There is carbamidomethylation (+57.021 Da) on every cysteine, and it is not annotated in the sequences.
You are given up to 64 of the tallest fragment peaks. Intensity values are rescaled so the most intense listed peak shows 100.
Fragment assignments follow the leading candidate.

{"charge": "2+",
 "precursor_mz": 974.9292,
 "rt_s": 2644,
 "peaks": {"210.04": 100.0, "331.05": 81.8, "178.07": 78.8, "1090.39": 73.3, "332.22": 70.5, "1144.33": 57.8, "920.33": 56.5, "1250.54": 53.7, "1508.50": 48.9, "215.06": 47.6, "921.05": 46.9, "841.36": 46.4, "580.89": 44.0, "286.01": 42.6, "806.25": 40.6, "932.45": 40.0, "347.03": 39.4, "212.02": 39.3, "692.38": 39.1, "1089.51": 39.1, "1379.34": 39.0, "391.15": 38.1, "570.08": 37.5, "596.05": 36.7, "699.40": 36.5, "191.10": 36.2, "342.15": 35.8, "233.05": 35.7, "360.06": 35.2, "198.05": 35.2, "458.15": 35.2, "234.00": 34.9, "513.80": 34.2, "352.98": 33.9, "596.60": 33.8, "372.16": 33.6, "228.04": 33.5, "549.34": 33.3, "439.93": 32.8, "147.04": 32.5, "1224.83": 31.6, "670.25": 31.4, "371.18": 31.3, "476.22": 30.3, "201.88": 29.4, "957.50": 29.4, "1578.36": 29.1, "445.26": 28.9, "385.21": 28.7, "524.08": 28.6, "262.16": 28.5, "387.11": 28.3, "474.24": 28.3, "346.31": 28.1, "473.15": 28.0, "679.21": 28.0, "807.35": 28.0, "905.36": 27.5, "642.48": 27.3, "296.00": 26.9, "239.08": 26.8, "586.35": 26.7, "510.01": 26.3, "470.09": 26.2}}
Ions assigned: 215.06 a2 | 806.25 y7 | 692.38 y6 | 1089.51 y10 | 371.18 b3 | 1578.36 y14 | 346.31 y3
Leading candidate: ELQAEECGILNGCENGR, favoured, 75%
Neutral mass: 1947.844 Da

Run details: Proteolysis: trypsin. Dissociation method: HCD. The fragment scans are low resolution (about ±0.5 m/z).